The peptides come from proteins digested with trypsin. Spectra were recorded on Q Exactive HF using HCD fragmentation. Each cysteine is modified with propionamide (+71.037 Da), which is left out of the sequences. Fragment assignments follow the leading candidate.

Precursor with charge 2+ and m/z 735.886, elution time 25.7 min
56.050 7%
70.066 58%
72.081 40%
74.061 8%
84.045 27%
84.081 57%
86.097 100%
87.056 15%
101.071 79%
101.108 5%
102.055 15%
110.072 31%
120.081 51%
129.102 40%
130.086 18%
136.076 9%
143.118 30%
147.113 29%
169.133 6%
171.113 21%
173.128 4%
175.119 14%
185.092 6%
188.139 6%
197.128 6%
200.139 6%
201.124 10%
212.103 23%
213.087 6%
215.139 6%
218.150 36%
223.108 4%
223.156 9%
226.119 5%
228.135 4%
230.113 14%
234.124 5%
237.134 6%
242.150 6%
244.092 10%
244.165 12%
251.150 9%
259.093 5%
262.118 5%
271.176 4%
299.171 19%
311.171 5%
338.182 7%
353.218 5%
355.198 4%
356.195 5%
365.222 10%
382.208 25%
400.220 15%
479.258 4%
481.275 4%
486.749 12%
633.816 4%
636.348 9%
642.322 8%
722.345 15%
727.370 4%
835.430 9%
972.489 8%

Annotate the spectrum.
72.081 imm. V, 74.061 imm. T, 84.045 imm. E-H2O, 84.081 imm. K-NH3, 86.097 imm. L/I, 87.056 imm. N, 101.071 imm. Q, 101.108 imm. K, 102.055 imm. E, 110.072 imm. H, 120.081 imm. F, 129.102 y1-H2O, 130.086 y1-NH3, 143.118 a2, 147.113 y1, 171.113 b2, 200.139 y2-H2O, 201.124 y2-NH3, 212.103 internal-QT-H2O, 218.150 y2, 223.156 internal-HI-CO, 228.135 internal-IN, 230.113 internal-QT, 234.124 internal-NF-CO, 237.134 internal-VH, 242.150 internal-LQ, 244.092 internal-NE, 251.150 internal-HI, 262.118 internal-NF, 271.176 a3, 299.171 b3, 338.182 internal-TVH, 365.222 y3, 382.208 b4-H2O, 400.220 b4, 479.258 y4, 481.275 b5-H2O, 486.749 y8^2, 636.348 b6, 642.322 y11-NH3^2, 722.345 y6, 727.370 p-NH3^2, 835.430 y7, 972.489 y8

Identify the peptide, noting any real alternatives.
GLQTVHINENFAK
Assignment confidence: almost certain